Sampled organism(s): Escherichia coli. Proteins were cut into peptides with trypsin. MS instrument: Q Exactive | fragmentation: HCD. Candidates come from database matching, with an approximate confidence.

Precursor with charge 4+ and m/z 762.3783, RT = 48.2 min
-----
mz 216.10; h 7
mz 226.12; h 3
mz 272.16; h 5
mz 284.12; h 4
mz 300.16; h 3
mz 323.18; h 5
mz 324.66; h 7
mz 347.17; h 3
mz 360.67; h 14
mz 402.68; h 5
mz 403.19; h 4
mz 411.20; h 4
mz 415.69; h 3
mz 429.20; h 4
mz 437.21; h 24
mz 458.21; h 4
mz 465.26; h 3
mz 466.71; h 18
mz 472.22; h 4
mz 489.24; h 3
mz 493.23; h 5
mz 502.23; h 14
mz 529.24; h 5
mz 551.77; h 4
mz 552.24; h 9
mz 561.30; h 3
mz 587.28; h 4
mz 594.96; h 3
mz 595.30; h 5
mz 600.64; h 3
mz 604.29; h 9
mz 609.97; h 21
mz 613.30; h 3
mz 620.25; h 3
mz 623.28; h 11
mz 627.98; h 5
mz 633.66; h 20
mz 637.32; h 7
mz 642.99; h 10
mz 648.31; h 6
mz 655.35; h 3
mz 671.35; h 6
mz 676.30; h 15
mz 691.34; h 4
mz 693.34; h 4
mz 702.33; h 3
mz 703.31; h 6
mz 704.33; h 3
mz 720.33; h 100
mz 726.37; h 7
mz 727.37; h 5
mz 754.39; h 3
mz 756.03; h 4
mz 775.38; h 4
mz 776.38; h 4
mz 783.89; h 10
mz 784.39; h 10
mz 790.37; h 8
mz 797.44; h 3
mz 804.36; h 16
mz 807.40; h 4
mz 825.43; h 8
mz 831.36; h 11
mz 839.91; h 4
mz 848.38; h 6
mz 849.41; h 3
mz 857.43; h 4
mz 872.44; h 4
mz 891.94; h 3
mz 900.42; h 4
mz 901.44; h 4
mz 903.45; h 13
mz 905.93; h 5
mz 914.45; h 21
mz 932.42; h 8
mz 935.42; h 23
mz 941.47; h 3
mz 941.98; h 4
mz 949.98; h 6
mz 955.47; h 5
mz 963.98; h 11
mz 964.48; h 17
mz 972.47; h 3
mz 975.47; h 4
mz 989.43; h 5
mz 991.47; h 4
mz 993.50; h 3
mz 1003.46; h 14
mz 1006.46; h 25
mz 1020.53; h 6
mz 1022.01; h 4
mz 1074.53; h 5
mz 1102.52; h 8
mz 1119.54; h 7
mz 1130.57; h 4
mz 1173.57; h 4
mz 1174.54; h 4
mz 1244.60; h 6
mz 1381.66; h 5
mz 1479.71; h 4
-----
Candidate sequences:
- ERGEGFQQAVAAHK[Carboxymethyl]FNVLASQPADFDR [75%]
Labelled peaks: int(SQ) = 216.10, int(QP) = 226.12, int(LAS) = 272.16, int(PAD) = 284.12, y6^2+ = 360.67, b7^2+ = 402.68, y7-H2O^2+ = 415.69, y3 = 437.21, b8-NH3^2+ = 458.21, b8^2+ = 466.71, b4 = 472.22, b9-H2O^2+ = 493.23, b9^2+ = 502.23, b5 = 529.24, b10^2+ = 551.77, y4 = 552.24, b11^2+ = 587.28, y5 = 623.28, a6 = 648.31, b6 = 676.30, b13^2+ = 691.34, y6-H2O = 702.33, y6-NH3 = 703.31, y6 = 720.33, b14-H2O^2+ = 775.38, b21^3+ = 776.38, b14^2+ = 784.39, b7 = 804.36, y7-NH3 = 831.36, y7 = 848.38, b15-NH3^2+ = 849.41, b16-H2O^2+ = 905.93, b8 = 932.42, y8 = 935.42, b17-H2O^2+ = 955.47, y17-H2O^2+ = 963.98, b17^2+ = 964.48, y9-NH3 = 989.43, b9 = 1003.46, y9 = 1006.46, a10 = 1074.53, b10 = 1102.52, y10 = 1119.54, b11 = 1173.57, b12 = 1244.60, b13 = 1381.66, y13 = 1479.71